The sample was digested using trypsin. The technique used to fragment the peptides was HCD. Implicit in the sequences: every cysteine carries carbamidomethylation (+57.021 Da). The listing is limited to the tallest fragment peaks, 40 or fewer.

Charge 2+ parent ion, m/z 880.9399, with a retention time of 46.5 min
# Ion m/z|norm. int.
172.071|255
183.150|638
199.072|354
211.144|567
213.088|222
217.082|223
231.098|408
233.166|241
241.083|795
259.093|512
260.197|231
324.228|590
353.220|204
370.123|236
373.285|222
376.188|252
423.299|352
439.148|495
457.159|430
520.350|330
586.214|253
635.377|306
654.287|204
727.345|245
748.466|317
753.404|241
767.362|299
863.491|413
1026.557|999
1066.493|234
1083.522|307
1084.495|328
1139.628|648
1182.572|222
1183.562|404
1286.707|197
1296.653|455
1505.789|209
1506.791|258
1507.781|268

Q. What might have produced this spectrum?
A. EEESFLYDIDFLIK - 0.99

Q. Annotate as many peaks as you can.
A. 1026.557 = y8; 241.083 = b2-H2O; 1139.628 = y9; 259.093 = b2; 457.159 = b4-H2O; 863.491 = y7; 231.098 = a2; 199.072 = internal ES-H2O; 520.350 = y4; 748.466 = y6; 635.377 = y5; 376.188 = internal IDF; 370.123 = b3-H2O; 260.197 = y2; 217.082 = internal ES; 373.285 = y3; 1286.707 = y10